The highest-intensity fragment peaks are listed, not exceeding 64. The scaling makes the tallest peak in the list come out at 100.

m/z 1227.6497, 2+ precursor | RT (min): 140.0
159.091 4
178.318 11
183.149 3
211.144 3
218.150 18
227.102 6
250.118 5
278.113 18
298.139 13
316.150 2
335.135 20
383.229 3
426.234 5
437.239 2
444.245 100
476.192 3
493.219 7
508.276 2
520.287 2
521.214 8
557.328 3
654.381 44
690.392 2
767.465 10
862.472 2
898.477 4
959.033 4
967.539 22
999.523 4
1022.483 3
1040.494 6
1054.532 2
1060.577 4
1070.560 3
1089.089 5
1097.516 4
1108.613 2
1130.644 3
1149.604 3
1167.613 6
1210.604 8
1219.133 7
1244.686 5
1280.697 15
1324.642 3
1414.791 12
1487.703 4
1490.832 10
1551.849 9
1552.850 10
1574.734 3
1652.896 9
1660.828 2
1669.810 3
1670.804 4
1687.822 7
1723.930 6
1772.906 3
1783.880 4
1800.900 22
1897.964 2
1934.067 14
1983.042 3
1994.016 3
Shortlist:
1. NYGWPLATHGINYSLLPIPEAK | firm
PTMs: none
Chemical formula: C116H172N28O31
Theoretical neutral mass: 2453.2743 Da
Explained intensity: 87%
Bonds covered: 17 of 21
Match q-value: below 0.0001
Residues whose order the peaks leave open: N1-Y2, P5-L6, P19-E20, A21-K22
Ion assignments:
W immonium: 159.09
internal PL-CO: 183.15
internal PL: 211.14
y2: 218.15
internal PE: 227.10
a2: 250.12
b2: 278.11
internal PEA: 298.14
b3: 335.14
internal PLAT: 383.23
y4-H2O: 426.23
internal PIPE: 437.24
y4: 444.25
a4: 493.22
internal PIPEA: 508.28
internal PLATH: 520.29
b4: 521.21
y5: 557.33
y6: 654.38
y7: 767.47
y16²⁺: 862.47
y18-NH3²⁺: 959.03
y18²⁺: 967.54
b9-H2O: 1022.48
b9: 1040.49
y19²⁺: 1060.58
y20²⁺: 1089.09
b10: 1097.52
y10: 1130.64
b11: 1210.60
precursor-NH3²⁺: 1219.13
y11: 1244.69
b12: 1324.64
y13: 1414.79
b13: 1487.70
y14: 1551.85
y14 isotope: 1552.85
b14: 1574.73
y15: 1652.90
b15-H2O: 1669.81
b15-NH3: 1670.80
b15: 1687.82
y16: 1723.93
a16: 1772.91
b16-NH3: 1783.88
b16: 1800.90
b17: 1897.96
y18: 1934.07
b18-NH3: 1994.02

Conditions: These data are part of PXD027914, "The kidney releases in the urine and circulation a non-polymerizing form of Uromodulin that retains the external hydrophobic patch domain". Conditions of this sample: organism: Homo sapiens; method: Orbitrap Fusion Lumos, trypsin digest, EThcD. Enzymatic digestion was performed using trypsin. Tandem mass spectra were obtained by HCD.